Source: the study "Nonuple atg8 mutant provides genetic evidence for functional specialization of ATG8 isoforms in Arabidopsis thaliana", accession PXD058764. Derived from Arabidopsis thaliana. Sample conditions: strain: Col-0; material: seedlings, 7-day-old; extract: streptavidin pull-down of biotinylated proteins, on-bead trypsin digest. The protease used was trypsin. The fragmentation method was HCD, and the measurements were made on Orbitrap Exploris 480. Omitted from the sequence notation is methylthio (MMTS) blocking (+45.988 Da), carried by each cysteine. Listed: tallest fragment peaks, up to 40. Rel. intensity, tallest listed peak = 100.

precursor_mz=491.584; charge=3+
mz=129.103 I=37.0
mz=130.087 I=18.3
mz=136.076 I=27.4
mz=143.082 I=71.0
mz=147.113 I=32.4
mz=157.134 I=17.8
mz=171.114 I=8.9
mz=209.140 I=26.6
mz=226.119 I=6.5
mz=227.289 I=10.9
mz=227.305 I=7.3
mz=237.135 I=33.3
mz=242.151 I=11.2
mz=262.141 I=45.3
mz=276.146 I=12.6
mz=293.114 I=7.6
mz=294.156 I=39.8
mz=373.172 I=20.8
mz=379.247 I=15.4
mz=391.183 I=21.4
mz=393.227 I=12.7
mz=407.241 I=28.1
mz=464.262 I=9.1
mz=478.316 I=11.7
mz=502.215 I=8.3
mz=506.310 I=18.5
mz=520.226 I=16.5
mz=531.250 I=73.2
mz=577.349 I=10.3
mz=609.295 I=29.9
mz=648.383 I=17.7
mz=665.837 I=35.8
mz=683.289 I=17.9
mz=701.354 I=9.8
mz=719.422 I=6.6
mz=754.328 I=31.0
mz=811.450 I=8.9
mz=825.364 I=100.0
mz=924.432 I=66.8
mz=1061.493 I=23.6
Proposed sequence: AALGVHVAAYEEDK, almost certain
Modifications: none; Molecular formula: C65H101N17O22; Monoisotopic mass: 1471.7307 Da; Intensity explained: 87%; Bond coverage: 12 of 13; Neutral mass: 1471.730 Da; Order taken from the database: G4-V5
Fragment matches: 825.36 is y7 | 531.25 is y9 2+ | 143.08 is b2 | 924.43 is y8 | 262.14 is y2 | 294.16 is internal-GVH | 129.10 is y1-H2O | 665.84 is y12 2+ | 237.14 is internal-VH | 147.11 is y1 | 754.33 is y6 | 609.30 is y11 2+ | 407.24 is internal-LGVH | 136.08 is imm. Y | 209.14 is internal-VH-CO | 1061.49 is y9 | 391.18 is y3 | 373.17 is y3-H2O | 130.09 is y1-NH3 | 683.29 is y5 | 648.38 is b7 | 520.23 is y4 | 393.23 is internal-GVHV | 242.15 is internal-ALG | 701.35 is y13 2+ | 171.11 is internal-LG | 502.22 is y4-H2O | 293.11 is internal-YE | 719.42 is b8